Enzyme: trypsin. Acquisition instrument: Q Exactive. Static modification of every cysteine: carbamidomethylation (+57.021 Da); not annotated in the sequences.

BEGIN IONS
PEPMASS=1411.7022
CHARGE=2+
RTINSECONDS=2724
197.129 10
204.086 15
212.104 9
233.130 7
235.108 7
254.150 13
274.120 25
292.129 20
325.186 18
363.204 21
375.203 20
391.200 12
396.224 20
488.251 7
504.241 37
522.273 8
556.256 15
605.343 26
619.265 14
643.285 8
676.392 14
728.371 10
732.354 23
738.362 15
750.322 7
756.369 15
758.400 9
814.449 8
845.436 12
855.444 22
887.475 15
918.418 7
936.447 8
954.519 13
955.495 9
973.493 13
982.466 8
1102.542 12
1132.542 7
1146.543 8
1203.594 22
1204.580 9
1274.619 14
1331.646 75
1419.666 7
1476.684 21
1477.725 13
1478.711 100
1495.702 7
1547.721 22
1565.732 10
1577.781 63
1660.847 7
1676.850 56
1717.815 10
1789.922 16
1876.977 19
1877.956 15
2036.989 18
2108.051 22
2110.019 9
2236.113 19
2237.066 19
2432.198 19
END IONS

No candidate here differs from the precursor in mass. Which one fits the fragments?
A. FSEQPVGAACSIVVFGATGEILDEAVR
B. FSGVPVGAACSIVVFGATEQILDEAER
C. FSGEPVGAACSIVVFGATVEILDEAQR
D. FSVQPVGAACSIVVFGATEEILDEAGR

Answer: B (FSGVPVGAACSIVVFGATEQILDEAER). A count of matched b and y ions gives 1 for A, 24 for B, 3 for C and 5 for D.

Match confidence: near certain
Explained peaks:
197.129 → VP internal
235.108 → b2
254.150 → GVP internal
274.120 → b3-H2O
292.129 → b3
325.186 → PVGA internal
363.204 → a4
375.203 → y3
391.200 → b4
396.224 → PVGAA internal
488.251 → b5
504.241 → y4
556.256 → PVGAAC internal
619.265 → y5
732.354 → y6
845.436 → y7
955.495 → y8-H2O
973.493 → y8
1102.542 → y9
1146.543 → b12
1203.594 → y10
1274.619 → y11
1331.646 → y12
1478.711 → y13
1577.781 → y14
1676.850 → y15
1789.922 → y16
1876.977 → y17
2036.989 → y18
2108.051 → y19
2236.113 → y21
2432.198 → y23